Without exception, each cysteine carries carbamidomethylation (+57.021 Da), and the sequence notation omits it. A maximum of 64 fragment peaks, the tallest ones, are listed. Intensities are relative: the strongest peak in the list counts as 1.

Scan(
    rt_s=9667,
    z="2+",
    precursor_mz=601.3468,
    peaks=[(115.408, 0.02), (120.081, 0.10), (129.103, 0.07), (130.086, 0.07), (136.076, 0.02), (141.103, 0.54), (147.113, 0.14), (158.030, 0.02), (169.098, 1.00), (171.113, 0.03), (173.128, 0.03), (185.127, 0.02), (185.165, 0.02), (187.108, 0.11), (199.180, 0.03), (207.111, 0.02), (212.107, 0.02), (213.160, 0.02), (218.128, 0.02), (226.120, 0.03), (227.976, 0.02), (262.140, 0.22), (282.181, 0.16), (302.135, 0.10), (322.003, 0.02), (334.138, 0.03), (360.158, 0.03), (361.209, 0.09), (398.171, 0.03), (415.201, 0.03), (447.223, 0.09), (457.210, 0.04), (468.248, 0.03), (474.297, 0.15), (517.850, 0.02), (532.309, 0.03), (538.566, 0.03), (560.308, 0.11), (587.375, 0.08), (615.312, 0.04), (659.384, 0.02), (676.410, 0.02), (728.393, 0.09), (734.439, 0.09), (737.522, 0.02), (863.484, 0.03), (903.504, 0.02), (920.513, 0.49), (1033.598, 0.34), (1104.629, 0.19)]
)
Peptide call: PAIGEFILVDK (0.99)
Modified residues: none; Mass error: +3.0 ppm; Matched intensity: 83%; Order taken from the database: none
Peak annotations:
147.113 → y1
262.140 → y2
361.209 → y3
474.297 → y4
587.375 → y5
734.439 → y6
863.484 → y7
920.513 → y8
1033.598 → y9
1104.629 → y10
169.098 → b2
282.181 → b3
468.248 → b5
615.312 → b6
728.393 → b7
129.103 → y1-H2O
130.086 → y1-NH3
141.103 → a2
171.113 → int IG
185.127 → int AI
185.165 → int LV-CO
213.160 → int LV
334.138 → int GEF
447.223 → int IGEF
120.081 → imm F

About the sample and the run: The sample under study is from Homo sapiens. Recorded for this sample: material: colorectal tissue, microdissected cells (FFPE); clinical group: normal mucosa. Fragmentation: HCD.